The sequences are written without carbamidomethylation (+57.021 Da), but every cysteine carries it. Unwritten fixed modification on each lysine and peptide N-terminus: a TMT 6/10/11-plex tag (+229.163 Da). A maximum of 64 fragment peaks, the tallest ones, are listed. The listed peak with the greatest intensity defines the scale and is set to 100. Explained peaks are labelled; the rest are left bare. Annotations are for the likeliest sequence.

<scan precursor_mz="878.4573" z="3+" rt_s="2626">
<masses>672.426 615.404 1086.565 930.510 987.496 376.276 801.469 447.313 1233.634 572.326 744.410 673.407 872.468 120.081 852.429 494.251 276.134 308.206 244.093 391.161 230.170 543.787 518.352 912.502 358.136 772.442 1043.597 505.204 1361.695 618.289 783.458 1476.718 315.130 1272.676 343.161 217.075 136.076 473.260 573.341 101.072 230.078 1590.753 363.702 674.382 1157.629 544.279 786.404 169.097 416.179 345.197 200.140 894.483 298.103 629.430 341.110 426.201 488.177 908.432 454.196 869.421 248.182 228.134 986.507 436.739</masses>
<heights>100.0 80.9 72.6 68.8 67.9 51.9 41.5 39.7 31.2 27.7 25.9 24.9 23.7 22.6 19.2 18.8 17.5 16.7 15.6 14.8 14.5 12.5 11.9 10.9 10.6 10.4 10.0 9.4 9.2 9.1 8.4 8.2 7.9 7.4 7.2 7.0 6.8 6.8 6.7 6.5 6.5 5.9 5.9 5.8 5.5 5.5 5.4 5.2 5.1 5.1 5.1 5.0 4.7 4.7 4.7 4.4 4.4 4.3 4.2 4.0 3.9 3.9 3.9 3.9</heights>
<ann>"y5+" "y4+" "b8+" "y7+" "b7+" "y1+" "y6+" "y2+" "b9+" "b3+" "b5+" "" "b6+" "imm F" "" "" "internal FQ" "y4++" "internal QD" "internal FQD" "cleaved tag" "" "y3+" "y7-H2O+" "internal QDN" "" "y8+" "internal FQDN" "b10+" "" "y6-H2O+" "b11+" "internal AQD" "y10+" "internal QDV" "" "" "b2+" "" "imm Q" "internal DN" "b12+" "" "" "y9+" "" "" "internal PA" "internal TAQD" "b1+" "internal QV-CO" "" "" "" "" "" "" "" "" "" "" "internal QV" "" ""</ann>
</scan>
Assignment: DQVTAQDVFQDNIEEGPAAK
Estimated confidence: 0.99
Mods: only the fixed ones; Theoretical neutral mass: 2632.3386 Da; Backbone bonds with an ion: 18 of 19; Protein: X-ray repair cross complementing 5 (Xrcc5, A0ABK0LB79); Position in protein: 691-710; Organism: Rattus norvegicus; Observed mass: 2632.350 Da

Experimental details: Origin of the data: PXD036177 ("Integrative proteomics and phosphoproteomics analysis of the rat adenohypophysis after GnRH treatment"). Taxon: Rattus norvegicus. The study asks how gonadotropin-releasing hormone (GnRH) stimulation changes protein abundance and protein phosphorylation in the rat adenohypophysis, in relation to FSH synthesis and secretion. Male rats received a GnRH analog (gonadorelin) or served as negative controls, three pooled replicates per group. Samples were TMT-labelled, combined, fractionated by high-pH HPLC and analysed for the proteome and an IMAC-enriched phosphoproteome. Conditions of this sample: material: adenohypophysis; multiplexed conditions: negative control and GnRH (gonadorelin) treated. The peptides come from proteins digested with trypsin. Note that the data were acquired on Q Exactive HF with HCD fragmentation.